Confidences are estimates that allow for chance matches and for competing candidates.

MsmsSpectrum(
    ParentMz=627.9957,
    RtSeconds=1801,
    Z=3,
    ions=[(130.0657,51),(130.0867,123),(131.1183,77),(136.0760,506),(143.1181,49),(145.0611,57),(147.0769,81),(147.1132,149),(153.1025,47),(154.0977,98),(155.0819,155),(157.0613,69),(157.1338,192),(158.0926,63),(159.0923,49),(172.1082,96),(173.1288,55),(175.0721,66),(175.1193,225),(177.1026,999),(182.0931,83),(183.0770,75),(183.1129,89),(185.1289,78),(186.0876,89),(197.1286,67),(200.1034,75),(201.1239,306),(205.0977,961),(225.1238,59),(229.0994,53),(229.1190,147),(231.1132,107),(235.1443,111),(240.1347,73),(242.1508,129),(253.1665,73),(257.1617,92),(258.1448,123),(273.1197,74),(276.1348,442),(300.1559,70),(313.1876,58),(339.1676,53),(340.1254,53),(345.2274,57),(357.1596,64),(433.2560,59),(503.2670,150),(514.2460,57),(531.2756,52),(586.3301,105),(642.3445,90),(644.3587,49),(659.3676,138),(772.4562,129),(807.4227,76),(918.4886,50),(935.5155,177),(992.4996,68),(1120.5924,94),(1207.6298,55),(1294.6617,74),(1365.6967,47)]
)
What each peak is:
147.11 y1
503.27 y4
659.37 y5
772.46 y6
935.52 y7
1120.59 y9
1207.63 y10
1294.66 y11
1365.70 y12
205.10 b2
276.13 b3
130.09 y1-NH3
257.16 y2-H2O
258.14 y2-NH3
642.34 y5-NH3
918.49 y7-NH3
177.10 a2
145.06 internal SG
147.08 internal SS-CO
157.06 internal SS-H2O
157.13 internal AL-CO
158.09 internal GQ-CO
172.11 internal QA-CO
175.07 internal SS
185.13 internal AL
186.09 internal GQ
200.10 internal QA
229.10 internal PM
242.15 internal LQ
273.12 internal SGQ
313.19 internal ALQ
357.16 internal PMQ
433.26 internal YIR
136.08 imm(Y)
Top candidate: GFALQASSGQYIRPMQK, probability 0.99
Modifications: none
Chemical formula: C83H132N24O24S
Theoretical neutral mass: 1880.9567 Da
Error: +4.5 ppm
Explained intensity: 68%
Bond coverage: 11 of 16
Species: Homo sapiens
Observed mass: 1880.965 Da
Order taken from the database: G1-F2, L4-Q5, G9-Q10, P14-Q16

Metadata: Sample: Homo sapiens. Sample details: material: urinary exosomes. Digested with trypsin. These are HCD spectra.